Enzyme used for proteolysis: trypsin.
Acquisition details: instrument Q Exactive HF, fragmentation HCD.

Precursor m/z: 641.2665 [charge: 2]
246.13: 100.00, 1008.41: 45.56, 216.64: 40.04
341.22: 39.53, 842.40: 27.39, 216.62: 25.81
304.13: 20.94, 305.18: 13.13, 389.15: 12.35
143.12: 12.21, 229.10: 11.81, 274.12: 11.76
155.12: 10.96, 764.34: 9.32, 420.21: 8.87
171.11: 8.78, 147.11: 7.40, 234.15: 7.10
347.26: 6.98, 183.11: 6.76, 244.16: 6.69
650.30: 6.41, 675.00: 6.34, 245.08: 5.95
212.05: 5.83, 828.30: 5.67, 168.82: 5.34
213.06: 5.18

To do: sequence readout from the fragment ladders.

Precursor m/z 641.2665 at 2+ works out to 1280.518 Da neutral mass.

y series read C-terminus first; origin at water plus a proton (19.018):
y1 147.11: +128.09 = K
y2 234.15: +87.04 = S
y3 305.18: +71.03 = A
y4 420.21: +115.03 = D
y6 650.30: +230.09 = a gap (could be E + T, or M + V, in either order)
y7 764.34: +114.04 = N
y9 1008.41: +244.07 = a gap (could be D + E, or M(+15.99) + P, in either order)
From the last y ion to the intact peptide (MH+): 273.12 = a gap (could be C(+57.02) + L/I, or S + W, in either order)

b ions read from the N-terminal end; the starting point is a proton (1.007):
b2 274.12: +273.11 = a gap (could be C(+57.02) + L/I, or S + W, in either order)
b3 389.15: +115.03 = D

b 389.15 plus y 764.34 differs from the neutral mass plus two protons by 129.04 = E

Result: <273.11>DEN<230.09>DASK, incomplete where a mass is shown.

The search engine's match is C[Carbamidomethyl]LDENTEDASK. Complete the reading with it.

273.11: C[Carbamidomethyl]L, 273.115 by calculation
230.09: TE, 230.090 by calculation
The peptide's calculated mass is 1280.519 Da.

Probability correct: 0.99
Peak assignments:
mz,ion
147.11,y_1
234.15,y_2
245.08,internal DE
246.13,a_2
274.12,b_2
305.18,y_3
389.15,b_3
420.21,y_4
650.30,y_6
764.34,y_7
1008.41,y_9